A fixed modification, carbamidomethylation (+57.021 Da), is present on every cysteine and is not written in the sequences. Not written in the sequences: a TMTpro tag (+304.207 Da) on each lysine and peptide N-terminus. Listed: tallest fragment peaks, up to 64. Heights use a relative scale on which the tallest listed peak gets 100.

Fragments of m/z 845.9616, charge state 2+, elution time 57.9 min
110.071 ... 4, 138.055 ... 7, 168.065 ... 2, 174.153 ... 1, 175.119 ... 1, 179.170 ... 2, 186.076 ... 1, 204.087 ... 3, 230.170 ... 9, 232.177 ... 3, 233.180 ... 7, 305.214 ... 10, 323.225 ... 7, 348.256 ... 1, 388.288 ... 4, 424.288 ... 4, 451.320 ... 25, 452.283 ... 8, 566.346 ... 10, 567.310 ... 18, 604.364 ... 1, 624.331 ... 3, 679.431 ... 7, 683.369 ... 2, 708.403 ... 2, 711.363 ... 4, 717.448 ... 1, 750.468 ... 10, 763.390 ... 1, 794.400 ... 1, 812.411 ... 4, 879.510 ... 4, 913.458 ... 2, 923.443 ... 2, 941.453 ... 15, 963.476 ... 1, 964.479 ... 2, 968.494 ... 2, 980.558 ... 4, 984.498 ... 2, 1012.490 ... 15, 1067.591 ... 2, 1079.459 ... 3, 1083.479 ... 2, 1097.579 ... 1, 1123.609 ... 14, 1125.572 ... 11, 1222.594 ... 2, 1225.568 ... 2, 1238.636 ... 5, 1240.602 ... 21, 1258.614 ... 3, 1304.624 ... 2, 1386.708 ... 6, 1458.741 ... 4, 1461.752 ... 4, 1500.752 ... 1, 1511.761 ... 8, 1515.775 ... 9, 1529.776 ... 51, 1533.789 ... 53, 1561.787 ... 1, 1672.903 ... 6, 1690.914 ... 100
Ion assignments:
y_1: 451.320
y_2: 566.346
y_3: 679.431
y_4: 750.468
y_5: 879.510
y_6: 980.558
y_7: 1067.591
b_1: 452.283
b_2: 567.310
b_3: 624.331
b_4: 711.363
b_5: 812.411
b_6: 941.453
b_7: 1012.490
b_8: 1125.572
b_9: 1240.602
b_5-H2O: 794.400
b_6-H2O: 923.443
b_9-H2O: 1222.594
a_1: 424.288
a_4: 683.369
a_6: 913.458
a_7: 984.498
a_8: 1097.579
parent: 1690.914
intact tag: 305.214
Leading candidate: FN[Deamidated]GSTEALDK
Confidence: 0.99
Modified residues: deamidation on N2 | Elemental formula: C62[13C]14H121N13[15N]4O25 | Theoretical neutral mass: 1689.9071 Da | Mass error: +0.9 ppm | Explained intensity: 55% | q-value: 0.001 | Observed mass: 1689.909 Da

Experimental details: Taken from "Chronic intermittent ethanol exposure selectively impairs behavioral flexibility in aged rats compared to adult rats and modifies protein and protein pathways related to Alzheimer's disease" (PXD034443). Organism: Rattus norvegicus. Sample conditions: material: hippocampus; time: aged (70 weeks old at start); tmt mix: ethanol gavage and water gavage rats; fraction: 21. Proteolysis: trypsin. The measurements were made on Q Exactive HF.